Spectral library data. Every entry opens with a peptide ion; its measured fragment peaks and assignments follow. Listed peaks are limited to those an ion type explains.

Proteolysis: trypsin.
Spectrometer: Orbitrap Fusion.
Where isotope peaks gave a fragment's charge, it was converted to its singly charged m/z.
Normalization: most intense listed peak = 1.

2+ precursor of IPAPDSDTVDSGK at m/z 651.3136
[129.102, 0.12] = y1-H2O
[147.113, 0.07] = y1
[183.150, 0.16] = a2
[204.134, 0.04] = y2
[211.145, 0.28] = b2
[282.181, 0.12] = b3
[291.167, 0.15] = y3
[406.192, 0.07] = y4
[594.766, 0.11] = y12++
[606.300, 0.06] = y6
[808.371, 0.08] = y8
[923.386, 0.06] = y9
[1020.448, 1.00] = y10
[1091.483, 0.21] = y11
ID confidence: 0.99

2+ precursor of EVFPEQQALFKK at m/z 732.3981
[120.081, 0.74] = F immonium
[129.102, 0.22] = y1-H2O
[130.086, 0.06] = y1-NH3
[147.113, 0.12] = y1
[199.108, 0.05] = internal-PE-CO
[201.123, 0.53] = a2
[211.108, 0.10] = b2-H2O
[227.103, 0.10] = internal-PE
[229.119, 0.47] = b2
[245.128, 0.03] = internal-FP
[275.207, 0.07] = y2
[276.172, 0.04] = internal-FK
[355.162, 0.06] = internal-PEQ
[422.278, 0.03] = y3
[483.219, 0.05] = internal-PEQQ
[535.360, 0.04] = y4
[554.253, 0.06] = internal-PEQQA
[606.396, 0.03] = y5
[667.340, 0.05] = internal-PEQQAL
[734.461, 0.03] = y6
[862.513, 0.09] = y7
[991.558, 0.11] = y8
[1088.609, 1.00] = y9
[1235.678, 0.17] = y10
ID confidence: 0.99

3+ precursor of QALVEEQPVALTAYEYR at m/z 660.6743
[101.071, 0.32] = a1
[102.055, 0.28] = E immonium
[136.076, 0.27] = Y immonium
[169.134, 0.84] = internal-PV-CO
[175.119, 0.35] = y1
[197.129, 0.28] = internal-PV
[200.104, 0.11] = b2
[258.110, 0.19] = internal-EQ
[268.167, 0.32] = internal-PVA
[313.185, 0.15] = b3
[321.158, 0.11] = y2-NH3
[338.182, 0.39] = y2
[395.231, 0.20] = b4-NH3
[412.253, 0.15] = b4
[630.288, 0.20] = y4
[670.342, 0.21] = b6
[701.320, 0.33] = y5
[798.396, 0.44] = b7
[802.371, 1.00] = y6
[915.449, 0.32] = y7
[986.495, 0.95] = y8
[1182.599, 0.21] = y10
ID confidence: 0.99

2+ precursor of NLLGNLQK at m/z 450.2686
[129.102, 0.07] = y1-H2O
[130.086, 0.04] = y1-NH3
[143.118, 0.20] = internal-LG-CO
[147.113, 0.07] = y1
[171.113, 0.11] = internal-LG
[200.139, 1.00] = a2
[228.134, 0.25] = b2
[257.160, 0.04] = y2-H2O
[258.144, 0.05] = y2-NH3
[275.171, 0.06] = y2
[285.157, 0.08] = internal-LGN
[341.217, 0.12] = b3
[370.244, 0.03] = y3-H2O
[388.253, 0.03] = y3
[398.240, 0.06] = b4
[559.319, 0.52] = y5
[672.403, 0.78] = y6
ID confidence: 0.99